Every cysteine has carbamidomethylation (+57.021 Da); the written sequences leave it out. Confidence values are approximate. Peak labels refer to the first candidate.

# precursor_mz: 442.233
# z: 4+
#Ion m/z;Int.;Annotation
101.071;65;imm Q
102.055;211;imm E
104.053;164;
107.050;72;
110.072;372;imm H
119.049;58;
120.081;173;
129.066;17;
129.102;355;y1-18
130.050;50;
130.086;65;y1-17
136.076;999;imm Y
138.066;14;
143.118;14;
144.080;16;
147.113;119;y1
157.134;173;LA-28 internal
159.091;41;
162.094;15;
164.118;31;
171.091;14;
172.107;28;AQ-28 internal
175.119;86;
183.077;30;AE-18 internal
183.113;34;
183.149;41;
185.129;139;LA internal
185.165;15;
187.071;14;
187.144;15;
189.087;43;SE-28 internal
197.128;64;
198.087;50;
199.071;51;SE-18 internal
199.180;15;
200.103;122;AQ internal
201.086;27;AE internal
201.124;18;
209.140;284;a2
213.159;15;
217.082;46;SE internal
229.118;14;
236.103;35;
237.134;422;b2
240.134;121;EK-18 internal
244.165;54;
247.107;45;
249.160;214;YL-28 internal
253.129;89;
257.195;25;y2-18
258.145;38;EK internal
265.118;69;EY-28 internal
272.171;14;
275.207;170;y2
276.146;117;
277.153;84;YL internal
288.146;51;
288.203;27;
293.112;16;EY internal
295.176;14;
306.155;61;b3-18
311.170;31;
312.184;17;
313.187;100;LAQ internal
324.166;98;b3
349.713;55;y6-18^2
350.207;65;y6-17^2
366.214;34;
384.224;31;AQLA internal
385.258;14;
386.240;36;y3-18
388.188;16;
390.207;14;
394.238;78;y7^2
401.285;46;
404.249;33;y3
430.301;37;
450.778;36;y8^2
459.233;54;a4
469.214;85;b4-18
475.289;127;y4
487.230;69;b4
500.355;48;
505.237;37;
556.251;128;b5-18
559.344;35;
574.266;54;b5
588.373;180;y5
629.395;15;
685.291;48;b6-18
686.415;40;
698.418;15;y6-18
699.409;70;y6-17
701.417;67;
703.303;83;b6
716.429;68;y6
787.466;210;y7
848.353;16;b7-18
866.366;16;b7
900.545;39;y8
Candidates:
1) HVSYSEYLAQLAEKK [0.99]
Elemental formula: C80H124N20O25 | Monoisotopic mass: 1764.9046 Da | Share of listed intensity explained: 76% | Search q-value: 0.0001 | Protein: Hyaluronan/mRNA-binding protein domain-containing protein (NCU00225, Q7RZY6) | Location: 176-190 | Protein's organism: Neurospora crassa | Observed mass: 1764.903 Da

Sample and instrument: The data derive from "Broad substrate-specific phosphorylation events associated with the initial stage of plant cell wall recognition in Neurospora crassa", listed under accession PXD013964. The biological material was derived from Neurospora crassa. Experimental condition: strain: FGSC 2489; genotype: wild type; medium: Vogel's salts, pre-grown on 2% sucrose; treatment: glucomannodextrins; dose: 2 mM; time: 2 minute. Cleaved with trypsin. The instrument was Q Exactive.